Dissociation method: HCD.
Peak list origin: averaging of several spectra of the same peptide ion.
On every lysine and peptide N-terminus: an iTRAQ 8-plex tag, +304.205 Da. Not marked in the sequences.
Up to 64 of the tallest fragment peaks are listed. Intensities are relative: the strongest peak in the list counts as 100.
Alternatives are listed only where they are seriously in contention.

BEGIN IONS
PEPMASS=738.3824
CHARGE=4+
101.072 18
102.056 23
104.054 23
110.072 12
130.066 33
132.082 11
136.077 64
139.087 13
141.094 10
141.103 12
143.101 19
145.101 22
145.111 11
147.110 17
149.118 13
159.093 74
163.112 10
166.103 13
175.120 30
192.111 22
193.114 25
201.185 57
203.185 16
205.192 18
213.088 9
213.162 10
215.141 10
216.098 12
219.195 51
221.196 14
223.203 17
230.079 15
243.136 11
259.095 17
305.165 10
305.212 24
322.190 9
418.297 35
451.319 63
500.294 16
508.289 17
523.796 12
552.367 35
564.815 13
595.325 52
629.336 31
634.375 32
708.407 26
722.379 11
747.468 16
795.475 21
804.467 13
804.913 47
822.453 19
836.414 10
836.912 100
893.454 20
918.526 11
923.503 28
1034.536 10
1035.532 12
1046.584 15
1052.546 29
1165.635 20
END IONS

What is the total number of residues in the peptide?
The peptide is 19 residues long.

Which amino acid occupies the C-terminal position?
R (arginine).

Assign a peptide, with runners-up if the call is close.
{"M[+15.9949]KDEEWNDIIETNLSSVFR": "very high"}

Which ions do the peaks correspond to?
102.056: imm E | 104.054: imm M | 159.093: imm W | 175.120: y1+ | 305.165: y2-NH3+ | 305.212: whole tag | 322.190: y2+ | 500.294: b3++ | 508.289: y4+ | 564.815: b4++ | 595.325: y5+ | 629.336: b5++ | 708.407: y6+ | 722.379: b6++ | 822.453: y7+ | 836.912: b8++ | 893.454: b9++ | 923.503: y8+ | 1034.536: y9-H2O+ | 1035.532: y9-H2O+ 13C | 1052.546: y9+ | 1165.635: y10+

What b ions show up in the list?
b3, b4, b5, b6, b8 and b9.

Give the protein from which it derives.
3-oxoacyl-[acyl-carrier-protein] reductase FabG (fabG, P0AEK2), residues 98 to 116.

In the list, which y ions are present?
y1, y2, y4, y5, y6, y7, y8, y9 and y10.